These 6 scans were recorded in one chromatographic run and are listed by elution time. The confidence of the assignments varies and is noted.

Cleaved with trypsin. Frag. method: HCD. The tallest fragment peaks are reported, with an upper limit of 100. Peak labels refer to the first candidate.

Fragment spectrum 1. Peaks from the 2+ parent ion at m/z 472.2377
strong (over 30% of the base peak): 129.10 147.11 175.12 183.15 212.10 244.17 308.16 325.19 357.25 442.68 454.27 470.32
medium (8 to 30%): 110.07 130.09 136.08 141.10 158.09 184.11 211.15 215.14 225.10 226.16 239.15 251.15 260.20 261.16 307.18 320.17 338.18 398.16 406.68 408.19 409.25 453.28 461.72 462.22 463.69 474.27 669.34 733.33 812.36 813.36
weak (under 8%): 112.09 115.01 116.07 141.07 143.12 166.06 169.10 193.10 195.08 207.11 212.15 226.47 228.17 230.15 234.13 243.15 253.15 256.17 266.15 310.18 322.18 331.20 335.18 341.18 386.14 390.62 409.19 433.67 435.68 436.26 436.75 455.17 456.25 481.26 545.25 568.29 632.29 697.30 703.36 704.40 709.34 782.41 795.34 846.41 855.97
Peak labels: 110.07 immonium H, 129.10 y(1)-H2O, 130.09 y(1)-NH3, 147.11 y(1), 183.15 a(2), 211.15 b(2), 243.15 y(2)-H2O, 261.16 y(2), 408.19 y(3), 545.25 y(4), 568.29 y(5)-CH4SO, 632.29 y(5), 669.34 y(6)-CH4SO, 733.33 y(6), 846.41 y(7)
Ranking: {"PITSHM(+15.99)NK": "high"}
Calculated mass: 942.4593 Da; Bond coverage: 7 of 7; Residues the ladder does not order: none

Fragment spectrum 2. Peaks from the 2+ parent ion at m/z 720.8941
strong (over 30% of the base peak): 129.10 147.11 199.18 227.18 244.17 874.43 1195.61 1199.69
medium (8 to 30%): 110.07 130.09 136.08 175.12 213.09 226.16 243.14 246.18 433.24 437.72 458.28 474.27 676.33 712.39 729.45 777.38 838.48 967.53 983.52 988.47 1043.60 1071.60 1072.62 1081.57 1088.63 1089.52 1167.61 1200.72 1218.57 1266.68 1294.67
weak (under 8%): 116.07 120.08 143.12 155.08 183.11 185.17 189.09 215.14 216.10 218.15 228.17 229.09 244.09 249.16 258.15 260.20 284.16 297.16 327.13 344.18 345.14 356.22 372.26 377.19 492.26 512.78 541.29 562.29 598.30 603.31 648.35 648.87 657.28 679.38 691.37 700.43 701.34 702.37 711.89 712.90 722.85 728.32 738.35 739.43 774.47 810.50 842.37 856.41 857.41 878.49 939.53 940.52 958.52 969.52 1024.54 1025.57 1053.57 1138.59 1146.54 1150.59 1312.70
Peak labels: 129.10 y(1)-H2O, 130.09 y(1)-NH3, 147.11 y(1), 189.09 b(2), 228.17 y(2)-H2O, 229.09 internal GGN, 244.09 internal EGG, 246.18 y(2), 284.16 b(3)-H2O, 458.28 b(4), 474.27 y(5), 492.26 y(10)++, 512.78 b(10)++, 541.29 b(11)++, 598.30 b(12)++, 603.31 y(6), 711.89 parent-H2O++, 712.39 parent-NH3++, 838.48 b(8), 939.53 a(9), 967.53 b(9), 983.52 y(10), 1024.54 b(10), 1053.57 a(11), 1081.57 b(11), 1195.61 b(12), 1266.68 a(13), 1294.67 b(13)
Ranking: {"STLRPPSVEGGNVK": "very high"}
Calculated mass: 1439.7732 Da; Bond coverage: 8 of 13; Residues the ladder does not order: S1-T2, L3-R4, P5-V8

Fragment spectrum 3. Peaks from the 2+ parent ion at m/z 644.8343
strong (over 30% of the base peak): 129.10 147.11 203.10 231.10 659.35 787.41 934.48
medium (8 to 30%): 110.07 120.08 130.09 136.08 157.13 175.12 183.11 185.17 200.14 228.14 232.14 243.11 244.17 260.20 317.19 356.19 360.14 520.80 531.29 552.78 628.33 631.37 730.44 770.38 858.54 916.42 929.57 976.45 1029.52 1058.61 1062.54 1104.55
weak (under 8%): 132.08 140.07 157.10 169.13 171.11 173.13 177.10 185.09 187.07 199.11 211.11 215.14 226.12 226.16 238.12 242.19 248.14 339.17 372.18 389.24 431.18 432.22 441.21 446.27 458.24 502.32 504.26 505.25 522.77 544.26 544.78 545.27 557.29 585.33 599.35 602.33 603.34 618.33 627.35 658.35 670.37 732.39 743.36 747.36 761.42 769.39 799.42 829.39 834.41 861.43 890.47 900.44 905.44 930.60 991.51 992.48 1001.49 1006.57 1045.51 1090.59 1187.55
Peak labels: 129.10 y(1)-H2O, 130.09 y(1)-NH3, 147.11 y(1), 157.13 a(2), 389.24 y(3), 504.26 y(4), 544.26 y(9)-NH3++, 552.78 y(9)++, 557.29 b(5), 732.39 y(6), 861.43 y(7), 900.44 b(8), 976.45 y(8), 1104.55 y(9)
Ranking: {"AIKDEVEDLEK": "high", "AIKDEVEDELK": "very low"}
Two adjacent residues could be the other way round.
Calculated mass: 1287.6558 Da; Bond coverage: 7 of 10; Residues the ladder does not order: A1-I2, V6-E7, L9-E10

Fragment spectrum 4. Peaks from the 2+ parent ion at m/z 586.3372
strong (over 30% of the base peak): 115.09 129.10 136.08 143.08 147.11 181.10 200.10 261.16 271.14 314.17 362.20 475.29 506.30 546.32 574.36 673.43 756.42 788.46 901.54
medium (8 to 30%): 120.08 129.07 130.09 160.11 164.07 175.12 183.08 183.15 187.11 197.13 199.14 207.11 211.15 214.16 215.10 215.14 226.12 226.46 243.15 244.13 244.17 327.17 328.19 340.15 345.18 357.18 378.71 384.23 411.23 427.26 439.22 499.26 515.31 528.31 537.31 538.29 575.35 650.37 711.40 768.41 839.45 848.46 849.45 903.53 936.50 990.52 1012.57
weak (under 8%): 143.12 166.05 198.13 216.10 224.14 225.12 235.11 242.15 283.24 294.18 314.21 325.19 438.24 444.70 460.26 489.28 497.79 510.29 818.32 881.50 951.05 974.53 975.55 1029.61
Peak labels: 115.09 a(2), 129.10 y(1)-H2O, 130.09 y(1)-NH3, 143.08 b(2), 147.11 y(1), 187.11 internal DV-CO, 197.13 internal LT-H2O, 199.14 internal VV, 200.10 internal AQ, 214.16 internal QL-CO, 215.10 internal DV, 215.14 internal LT, 216.10 internal TN, 242.15 internal QL, 243.15 a(3), 244.13 y(2)-NH3, 261.16 y(2), 271.14 b(3), 314.17 internal DVV, 328.19 internal LDV, 345.18 y(3)-NH3, 357.18 internal QLD, 362.20 y(3), 384.23 b(4), 427.26 internal LDVV, 475.29 y(4), 499.26 b(5), 506.30 y(9)-H2O++, 574.36 y(5), 673.43 y(6), 788.46 y(7), 901.54 y(8), 1012.57 y(9)-NH3, 1029.61 y(9)
Ranking: {"AAQLDVVLTNK": "low", "AAQLDVVITNK": "low"}
Mass alone cannot separate the I and L versions.

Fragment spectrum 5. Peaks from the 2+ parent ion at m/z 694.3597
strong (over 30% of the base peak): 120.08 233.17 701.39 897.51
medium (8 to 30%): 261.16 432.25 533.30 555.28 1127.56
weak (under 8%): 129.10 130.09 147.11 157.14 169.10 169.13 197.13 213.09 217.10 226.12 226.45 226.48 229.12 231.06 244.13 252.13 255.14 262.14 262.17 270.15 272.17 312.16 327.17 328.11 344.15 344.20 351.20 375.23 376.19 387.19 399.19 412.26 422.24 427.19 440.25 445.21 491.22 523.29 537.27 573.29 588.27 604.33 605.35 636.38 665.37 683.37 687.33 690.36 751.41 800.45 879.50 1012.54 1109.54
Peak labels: 120.08 immonium F, 129.10 y(1)-H2O, 130.09 y(1)-NH3, 147.11 y(1), 169.10 internal PA, 213.09 internal DP, 229.12 internal ID, 231.06 internal DD, 233.17 a(2), 244.13 y(2)-H2O, 261.16 b(2), 262.14 y(2), 328.11 internal DDP, 344.15 internal IDD, 375.23 y(3), 376.19 b(3), 387.19 internal TGLD, 432.25 y(4), 491.22 b(4), 533.30 y(5), 588.27 b(5)
Ranking: {"FIDDPAPPTGLDK at M+2": "high"}
Calculated mass: 1384.6874 Da; Bond coverage: 9 of 12; Residues the ladder does not order: F1-I2, A6-P8

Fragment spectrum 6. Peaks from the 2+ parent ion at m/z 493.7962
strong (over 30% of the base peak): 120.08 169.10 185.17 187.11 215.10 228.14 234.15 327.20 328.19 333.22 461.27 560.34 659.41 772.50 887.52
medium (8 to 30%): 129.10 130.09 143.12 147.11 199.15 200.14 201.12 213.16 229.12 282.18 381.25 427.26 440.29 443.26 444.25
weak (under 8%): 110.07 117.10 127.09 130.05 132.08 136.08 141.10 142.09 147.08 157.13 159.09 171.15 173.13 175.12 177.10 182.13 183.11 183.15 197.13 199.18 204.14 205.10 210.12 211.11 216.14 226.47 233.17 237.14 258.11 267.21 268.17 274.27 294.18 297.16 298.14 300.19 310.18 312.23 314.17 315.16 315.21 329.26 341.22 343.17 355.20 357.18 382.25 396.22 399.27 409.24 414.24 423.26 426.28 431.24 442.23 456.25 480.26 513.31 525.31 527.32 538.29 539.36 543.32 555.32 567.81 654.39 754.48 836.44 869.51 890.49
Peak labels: 129.10 y(1)-H2O, 130.09 y(1)-NH3, 147.11 y(1), 171.15 internal VV-CO, 185.17 internal LV-CO, 187.11 a(2), 199.15 internal VV, 200.14 internal VQ-CO, 201.12 internal DL-CO, 213.16 internal LV, 215.10 b(2), 216.14 y(2)-H2O, 228.14 internal VQ, 229.12 internal DL, 234.15 y(2), 300.19 a(3), 310.18 b(3)-H2O, 312.23 internal LVV, 315.21 y(3)-H2O, 327.20 internal VVQ, 328.19 b(3), 333.22 y(3), 409.24 b(4)-H2O, 414.24 internal VQVS, 427.26 b(4), 440.29 internal LVVQ, 443.26 y(4)-H2O, 444.25 y(4)-NH3, 461.27 y(4), 560.34 y(5), 654.39 b(6), 659.41 y(6), 754.48 y(7)-H2O, 772.50 y(7), 869.51 y(8)-H2O, 887.52 y(8)
Ranking: {"VDLVVQVSK": "very high"}
Calculated mass: 985.5808 Da; Bond coverage: 8 of 8; Residues the ladder does not order: none